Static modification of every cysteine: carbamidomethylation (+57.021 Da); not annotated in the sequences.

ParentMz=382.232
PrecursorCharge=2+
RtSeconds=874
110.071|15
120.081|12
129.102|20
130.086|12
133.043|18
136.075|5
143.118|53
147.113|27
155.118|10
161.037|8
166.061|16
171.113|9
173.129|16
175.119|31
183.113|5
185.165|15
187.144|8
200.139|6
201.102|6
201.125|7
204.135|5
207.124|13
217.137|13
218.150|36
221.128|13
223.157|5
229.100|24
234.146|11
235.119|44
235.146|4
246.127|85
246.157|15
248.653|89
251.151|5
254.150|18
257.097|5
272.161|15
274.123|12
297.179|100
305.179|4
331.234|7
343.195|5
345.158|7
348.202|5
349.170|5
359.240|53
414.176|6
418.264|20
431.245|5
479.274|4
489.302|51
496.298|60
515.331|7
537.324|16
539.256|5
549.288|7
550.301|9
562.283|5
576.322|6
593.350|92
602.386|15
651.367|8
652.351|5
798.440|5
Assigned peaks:
- 297.18: y5++
- 593.35: y5
- 248.65: y4++
- 496.30: y4
- 143.12: a2
- 359.24: y3
- 235.12: internal-PH
- 175.12: y1
- 246.16: y2
- 110.07: H immonium
- 207.12: internal-PH-CO
- 171.11: b2
- 576.32: y5-NH3
- 223.16: internal-HI-CO
- 348.20: internal-LPH
- 251.15: internal-HI
- 479.27: y4-NH3
Best hit: GLPHIAR (highly likely)
PTMs: none
Theoretical neutral mass: 762.4501 Da
Matched intensity: 49%
Backbone bonds with an ion: 5 of 6
Protein match: Plakophilin-1 (PKP1, Q28161)
Protein's organism: Bos taurus
Further peaks fit a co-eluting peptide: CLASIAK (2+, m/z 381.71): y1 147.11, y2 218.15, b2 274.12, y3 331.23, b3 345.16, y4 418.26, y5 489.30, y6 602.39

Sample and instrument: Taxonomy: Bos taurus. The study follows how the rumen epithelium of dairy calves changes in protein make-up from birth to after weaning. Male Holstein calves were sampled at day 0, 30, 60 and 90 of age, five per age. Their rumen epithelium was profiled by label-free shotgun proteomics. The sample: strain: Holstein; material: rumen epithelium. The digest was prepared with trypsin. Run on Q Exactive HF, fragmented with HCD.